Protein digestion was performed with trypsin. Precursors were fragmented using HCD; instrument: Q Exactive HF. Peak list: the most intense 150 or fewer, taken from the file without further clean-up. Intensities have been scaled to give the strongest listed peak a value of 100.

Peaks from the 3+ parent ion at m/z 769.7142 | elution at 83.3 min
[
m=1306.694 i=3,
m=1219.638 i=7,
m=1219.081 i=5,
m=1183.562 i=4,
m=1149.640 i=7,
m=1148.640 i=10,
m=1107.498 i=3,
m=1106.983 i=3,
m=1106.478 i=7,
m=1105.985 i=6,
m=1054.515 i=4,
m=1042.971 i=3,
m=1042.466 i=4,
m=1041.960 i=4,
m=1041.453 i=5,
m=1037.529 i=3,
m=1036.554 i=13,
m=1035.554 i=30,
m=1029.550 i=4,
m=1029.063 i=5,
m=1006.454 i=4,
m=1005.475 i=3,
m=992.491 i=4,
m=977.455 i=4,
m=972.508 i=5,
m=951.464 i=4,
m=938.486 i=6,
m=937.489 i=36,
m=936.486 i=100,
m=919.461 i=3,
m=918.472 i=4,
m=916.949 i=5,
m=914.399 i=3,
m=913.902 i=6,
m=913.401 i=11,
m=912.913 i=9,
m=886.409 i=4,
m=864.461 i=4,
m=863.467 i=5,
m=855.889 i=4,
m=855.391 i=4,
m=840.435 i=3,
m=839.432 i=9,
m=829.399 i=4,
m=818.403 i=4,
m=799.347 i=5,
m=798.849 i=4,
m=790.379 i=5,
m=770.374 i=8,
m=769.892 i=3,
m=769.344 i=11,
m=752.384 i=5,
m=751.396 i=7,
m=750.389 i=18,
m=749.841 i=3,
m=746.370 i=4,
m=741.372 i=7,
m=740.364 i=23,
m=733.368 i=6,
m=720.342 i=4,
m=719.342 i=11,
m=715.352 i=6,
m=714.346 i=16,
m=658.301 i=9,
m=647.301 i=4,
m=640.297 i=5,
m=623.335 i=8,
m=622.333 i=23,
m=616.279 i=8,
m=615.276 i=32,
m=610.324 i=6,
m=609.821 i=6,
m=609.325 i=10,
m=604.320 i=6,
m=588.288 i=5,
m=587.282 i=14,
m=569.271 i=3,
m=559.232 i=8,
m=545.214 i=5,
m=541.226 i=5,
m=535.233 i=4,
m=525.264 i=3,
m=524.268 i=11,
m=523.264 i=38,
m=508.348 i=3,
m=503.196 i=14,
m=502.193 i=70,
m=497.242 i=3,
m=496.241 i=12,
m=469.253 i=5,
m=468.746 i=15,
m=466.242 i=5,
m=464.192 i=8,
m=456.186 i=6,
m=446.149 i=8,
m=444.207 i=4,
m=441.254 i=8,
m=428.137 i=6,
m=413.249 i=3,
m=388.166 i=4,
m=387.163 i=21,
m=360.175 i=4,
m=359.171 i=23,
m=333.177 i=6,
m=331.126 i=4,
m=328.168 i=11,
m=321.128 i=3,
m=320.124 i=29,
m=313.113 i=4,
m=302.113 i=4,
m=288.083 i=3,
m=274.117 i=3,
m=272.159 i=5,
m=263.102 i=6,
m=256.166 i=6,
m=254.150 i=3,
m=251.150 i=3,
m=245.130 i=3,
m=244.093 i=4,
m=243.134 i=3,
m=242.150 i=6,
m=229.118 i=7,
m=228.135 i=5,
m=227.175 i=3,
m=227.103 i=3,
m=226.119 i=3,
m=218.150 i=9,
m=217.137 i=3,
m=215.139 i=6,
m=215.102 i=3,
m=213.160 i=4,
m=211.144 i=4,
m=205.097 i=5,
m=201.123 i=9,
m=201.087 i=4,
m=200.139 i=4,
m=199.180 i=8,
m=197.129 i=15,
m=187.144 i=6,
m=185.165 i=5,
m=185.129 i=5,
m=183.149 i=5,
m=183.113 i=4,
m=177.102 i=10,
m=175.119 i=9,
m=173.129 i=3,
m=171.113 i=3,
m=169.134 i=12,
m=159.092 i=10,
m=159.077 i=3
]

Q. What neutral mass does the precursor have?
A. 2306.121 Da, from (m/z − 1.00728) × 3.

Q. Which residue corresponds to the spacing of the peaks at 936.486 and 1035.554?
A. They sit 99.068 apart, and that matches valine (V) (residue mass 99.068).

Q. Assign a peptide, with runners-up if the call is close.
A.
* [Gln->pyro-Glu]-QAGFDIVDGDSAIVPVMLYDAK 0.99

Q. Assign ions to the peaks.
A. int. SA 159.08 | int. VP-CO 169.13 | int. GF-CO 177.10 | int. AI 185.13 | int. IV-CO 185.17 | int. VP 197.13 | y(2)-H2O 200.14 | y(2)-NH3 201.12 | int. GF 205.10 | int. IV 213.16 | int. VD 215.10 | int. ML-CO 217.14 | y(2) 218.15 | int. DI 229.12 | int. ML 245.13 | int. SAI-H2O 254.15 | int. FD 263.10 | int. SAI 272.16 | int. DGD 288.08 | int. GFD 320.12 | int. GFD M+1 321.13 | int. PVM 328.17 | int. GDSA 331.13 | y(3) 333.18 | a(4) 359.17 | a(4) M+1 360.18 | b(4) 387.16 | b(4) M+1 388.17 | int. PVML 441.25 | y(8) 2+ 468.75 | y(4) 496.24 | y(4) M+1 497.24 | b(5) 502.19 | b(5) M+1 503.20 | a(6) 587.28 | a(6) M+1 588.29 | int. PVMLY 604.32 | y(5) 609.33 | y(5) M+1 610.32 | b(6) 615.28 | b(6) M+1 616.28 | b(7) 714.35 | b(7) M+1 715.35 | int. PVMLYD 719.34 | int. PVMLYD M+1 720.34 | y(6) 740.36 | y(6) M+1 741.37 | y(7) 839.43 | y(7) M+1 840.44 | y(8)-H2O 918.47 | y(8)-NH3 919.46 | y(8) 936.49 | y(8) M+1 937.49 | y(8) M+2 938.49 | y(9) 1035.55 | y(9) M+1 1036.55 | y(20)-NH3 2+ 1054.52 | y(10) 1148.64 | y(10) M+1 1149.64
Probable second peptide in the scan: YYHADANYNFSHLIDWAEIQVGGSFR, charge 4, m/z 769.11; its peaks: y(1) 175.12 | b(3) 464.19 | y(4) 466.24 | y(5) 523.26 | b(4) 535.23 | y(6) 622.33 | y(7) 750.39 | y(8) 863.47